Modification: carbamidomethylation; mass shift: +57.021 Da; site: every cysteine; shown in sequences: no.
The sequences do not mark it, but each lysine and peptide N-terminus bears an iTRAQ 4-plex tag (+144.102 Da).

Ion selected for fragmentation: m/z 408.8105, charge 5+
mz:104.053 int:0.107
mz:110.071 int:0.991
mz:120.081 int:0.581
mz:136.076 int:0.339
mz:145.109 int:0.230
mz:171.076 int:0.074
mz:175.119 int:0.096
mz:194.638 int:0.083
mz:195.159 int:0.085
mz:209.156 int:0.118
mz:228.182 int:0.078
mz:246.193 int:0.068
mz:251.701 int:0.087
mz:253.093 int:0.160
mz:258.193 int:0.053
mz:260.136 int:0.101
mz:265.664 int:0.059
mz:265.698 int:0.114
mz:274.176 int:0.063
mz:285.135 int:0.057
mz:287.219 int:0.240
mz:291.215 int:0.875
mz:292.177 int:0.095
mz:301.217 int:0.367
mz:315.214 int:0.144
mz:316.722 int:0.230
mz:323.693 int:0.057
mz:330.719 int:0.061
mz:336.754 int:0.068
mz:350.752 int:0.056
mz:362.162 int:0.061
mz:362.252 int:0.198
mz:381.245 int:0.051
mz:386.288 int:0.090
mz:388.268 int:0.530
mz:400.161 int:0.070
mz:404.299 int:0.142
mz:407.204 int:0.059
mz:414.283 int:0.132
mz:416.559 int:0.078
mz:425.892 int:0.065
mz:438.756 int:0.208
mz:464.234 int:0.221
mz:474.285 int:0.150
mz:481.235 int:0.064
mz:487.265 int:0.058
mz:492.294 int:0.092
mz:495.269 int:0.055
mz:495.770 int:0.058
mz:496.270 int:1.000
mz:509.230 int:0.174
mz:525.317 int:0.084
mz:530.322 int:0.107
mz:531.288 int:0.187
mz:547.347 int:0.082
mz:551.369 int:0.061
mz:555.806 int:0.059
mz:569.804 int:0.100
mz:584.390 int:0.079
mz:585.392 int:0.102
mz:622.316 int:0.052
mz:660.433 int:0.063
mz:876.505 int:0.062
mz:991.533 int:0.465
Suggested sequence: RVFITDDFHDMMPK [99%]
PTMs: only the fixed ones; Elemental formula: C86[13C]6H142N22[15N]2O24S2; Mass error: -2.5 ppm; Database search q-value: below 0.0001; Taxon: Mus musculus; Observed mass: 2039.016 Da; Order not shown by the fragments: R1-F3
Annotation:
ion	m/z
b7++	496.270
H immonium	110.071
y1	291.215
F immonium	120.081
y2	388.268
b7	991.533
intact tag	145.109
b10+++	464.234
b6++	438.756
HD internal	253.093
M immonium	104.053
b3-NH3	530.322
b8++	569.804
y2++	194.638
b3	547.347
DFH internal	400.161
b9+++	425.892
b3++	274.176
b4	660.433
b6	876.505
b4++	330.719
b3-NH3++	265.664
b7-H2O++	487.265
FH internal	285.135
b5++	381.245

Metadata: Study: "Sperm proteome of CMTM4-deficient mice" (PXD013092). Sample species: Mus musculus. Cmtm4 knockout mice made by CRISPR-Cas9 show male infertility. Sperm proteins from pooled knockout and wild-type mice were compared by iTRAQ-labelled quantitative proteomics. Peptides were generated by digestion with trypsin. These spectra were measured on Q Exactive.